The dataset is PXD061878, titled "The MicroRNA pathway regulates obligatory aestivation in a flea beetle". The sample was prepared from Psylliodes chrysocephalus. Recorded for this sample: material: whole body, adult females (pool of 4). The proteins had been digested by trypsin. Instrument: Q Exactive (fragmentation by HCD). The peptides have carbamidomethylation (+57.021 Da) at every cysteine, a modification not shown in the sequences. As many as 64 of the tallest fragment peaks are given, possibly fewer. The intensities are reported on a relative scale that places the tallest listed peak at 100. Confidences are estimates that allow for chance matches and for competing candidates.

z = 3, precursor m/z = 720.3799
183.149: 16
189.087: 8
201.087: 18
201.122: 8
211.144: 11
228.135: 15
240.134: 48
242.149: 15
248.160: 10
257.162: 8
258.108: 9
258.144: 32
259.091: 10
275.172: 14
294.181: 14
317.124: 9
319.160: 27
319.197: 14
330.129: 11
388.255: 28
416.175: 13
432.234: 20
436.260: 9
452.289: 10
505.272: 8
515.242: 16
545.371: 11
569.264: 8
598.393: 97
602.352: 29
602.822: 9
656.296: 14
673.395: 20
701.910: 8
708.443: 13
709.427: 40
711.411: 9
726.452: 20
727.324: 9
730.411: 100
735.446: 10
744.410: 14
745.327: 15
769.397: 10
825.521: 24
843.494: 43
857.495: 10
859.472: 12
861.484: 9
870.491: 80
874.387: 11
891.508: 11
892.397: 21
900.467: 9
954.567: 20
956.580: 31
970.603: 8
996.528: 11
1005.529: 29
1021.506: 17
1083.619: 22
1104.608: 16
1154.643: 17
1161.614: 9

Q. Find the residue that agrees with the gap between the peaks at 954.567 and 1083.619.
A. Taking the difference yields 129.052, in agreement with glutamate (E), residue mass 129.043.

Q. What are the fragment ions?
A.
275.172  y2 +QK
388.255  y3 +L
598.393  y5 +PI
726.452  y6 +Q
825.521  y7 +V
954.567  y8 +E
1083.619  y9 +E
1154.643  y10 +A
416.175  b4
515.242  b5 +V
745.327  b7 +TE
892.397  b8 +F
257.162  y2-H2O
258.144  y2-NH3
709.427  y6-NH3
727.324  b7-H2O
874.387  b8-H2O
330.129  int AEE
452.289  int QPIL

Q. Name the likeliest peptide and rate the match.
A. ASEQVTEFLAEEVQPILQK - confident

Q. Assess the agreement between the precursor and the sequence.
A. The m/z should be 720.3792 in theory, so the error is +1.0 ppm.

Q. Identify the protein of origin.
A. Adenylosuccinate lyase (PSYICH_LOCUS4437, A0A9P0CN10), residues 453 to 471.